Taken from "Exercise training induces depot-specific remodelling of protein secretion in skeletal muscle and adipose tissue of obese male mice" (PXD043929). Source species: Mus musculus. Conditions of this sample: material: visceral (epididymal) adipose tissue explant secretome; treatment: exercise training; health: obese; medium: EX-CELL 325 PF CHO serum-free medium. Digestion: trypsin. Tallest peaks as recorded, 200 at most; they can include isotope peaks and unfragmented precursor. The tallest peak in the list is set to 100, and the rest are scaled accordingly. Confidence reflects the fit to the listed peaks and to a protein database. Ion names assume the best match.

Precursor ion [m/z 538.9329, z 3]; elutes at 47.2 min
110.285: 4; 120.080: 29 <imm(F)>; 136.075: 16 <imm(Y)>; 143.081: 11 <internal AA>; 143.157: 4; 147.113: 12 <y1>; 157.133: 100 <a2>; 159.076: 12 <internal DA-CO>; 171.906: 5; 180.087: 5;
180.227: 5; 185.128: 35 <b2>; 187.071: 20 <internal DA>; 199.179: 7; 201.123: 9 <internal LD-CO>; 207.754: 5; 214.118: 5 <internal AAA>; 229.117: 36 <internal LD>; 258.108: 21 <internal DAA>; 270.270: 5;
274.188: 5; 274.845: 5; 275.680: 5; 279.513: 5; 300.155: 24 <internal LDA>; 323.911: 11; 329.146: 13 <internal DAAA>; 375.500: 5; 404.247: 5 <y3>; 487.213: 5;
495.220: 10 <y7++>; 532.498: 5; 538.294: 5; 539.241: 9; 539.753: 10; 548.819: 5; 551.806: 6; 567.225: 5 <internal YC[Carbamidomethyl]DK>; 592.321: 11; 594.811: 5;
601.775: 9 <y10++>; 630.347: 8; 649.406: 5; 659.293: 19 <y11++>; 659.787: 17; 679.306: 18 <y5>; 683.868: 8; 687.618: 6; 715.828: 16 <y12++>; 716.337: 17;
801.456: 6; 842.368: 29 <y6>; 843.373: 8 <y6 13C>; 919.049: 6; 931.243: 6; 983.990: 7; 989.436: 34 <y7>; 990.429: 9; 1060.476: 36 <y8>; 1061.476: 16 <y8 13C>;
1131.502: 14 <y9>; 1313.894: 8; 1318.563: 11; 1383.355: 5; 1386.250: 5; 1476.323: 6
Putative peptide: ALLDAAAFYC[Carbamidomethyl]DKEK
Confidence in the match: very high
Modified residues: carbamidomethylation on C10 | Formula: C72H111N17O23S | Error: +0.6 ppm | Protein match: Formimidoyltransferase-cyclodeaminase (Ftcd, Q91XD4) | Taxon: Mus musculus | Residues whose order the peaks leave open: A1-L2, C10-D11, K12-E13